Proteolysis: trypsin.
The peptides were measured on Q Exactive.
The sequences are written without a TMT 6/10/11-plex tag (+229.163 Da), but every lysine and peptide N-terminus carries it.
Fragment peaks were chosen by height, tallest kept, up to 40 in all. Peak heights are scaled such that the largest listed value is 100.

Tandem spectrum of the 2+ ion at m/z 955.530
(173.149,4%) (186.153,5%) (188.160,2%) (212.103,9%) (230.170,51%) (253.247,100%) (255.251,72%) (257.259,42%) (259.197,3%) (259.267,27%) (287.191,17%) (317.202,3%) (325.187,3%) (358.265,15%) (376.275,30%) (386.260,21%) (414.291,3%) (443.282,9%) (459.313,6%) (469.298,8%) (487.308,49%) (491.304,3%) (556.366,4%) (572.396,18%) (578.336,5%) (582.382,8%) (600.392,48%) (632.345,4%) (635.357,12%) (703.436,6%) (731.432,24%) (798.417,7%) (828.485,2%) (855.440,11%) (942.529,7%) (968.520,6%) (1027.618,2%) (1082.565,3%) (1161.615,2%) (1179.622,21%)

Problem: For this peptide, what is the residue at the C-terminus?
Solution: That is lysine (K).

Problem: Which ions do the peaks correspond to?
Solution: 376.275: y1 | 491.304: y2 | 578.336: y3 | 635.357: y4 | 798.417: y5 | 855.440: y6 | 968.520: y7 | 1082.565: y8 | 1179.622: y9 | 287.191: b1 | 386.260: b2 | 487.308: b3 | 600.392: b4 | 731.432: b5 | 828.485: b6 | 942.529: b7 | 1161.615: y9-H2O | 469.298: b3-H2O | 582.382: b4-H2O | 259.197: a1 | 358.265: a2 | 459.313: a3 | 572.396: a4 | 703.436: a5 | 212.103: PN internal | 325.187: PNI internal | 230.170: tag ion

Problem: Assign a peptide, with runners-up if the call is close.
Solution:
1) GVTLMPNIGYGSDK (0.99)